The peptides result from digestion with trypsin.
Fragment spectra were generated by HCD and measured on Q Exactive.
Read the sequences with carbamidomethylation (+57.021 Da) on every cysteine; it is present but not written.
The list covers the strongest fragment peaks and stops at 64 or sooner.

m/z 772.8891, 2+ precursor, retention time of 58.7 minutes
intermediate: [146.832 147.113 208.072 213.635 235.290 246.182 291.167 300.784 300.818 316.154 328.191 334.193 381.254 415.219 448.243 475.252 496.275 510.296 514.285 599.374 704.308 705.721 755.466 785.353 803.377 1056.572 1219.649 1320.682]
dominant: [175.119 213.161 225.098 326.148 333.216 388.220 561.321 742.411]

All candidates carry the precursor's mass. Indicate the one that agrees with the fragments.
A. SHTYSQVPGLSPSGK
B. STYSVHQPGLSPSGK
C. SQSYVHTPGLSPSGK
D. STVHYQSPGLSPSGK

It's A: SHTYSQVPGLSPSGK. Matching the b and y ions to the spectrum gives 12 for A, 6 for B, 6 for C and 7 for D.

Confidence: 99%
Marked peaks:
y1 147.113
y3 291.167
y4 388.220
y5 475.252
y8 742.411
y11 1056.572
y12 1219.649
y13 1320.682
b2 225.098
b3 326.148
b6 704.308
b7 803.377
b7-18 785.353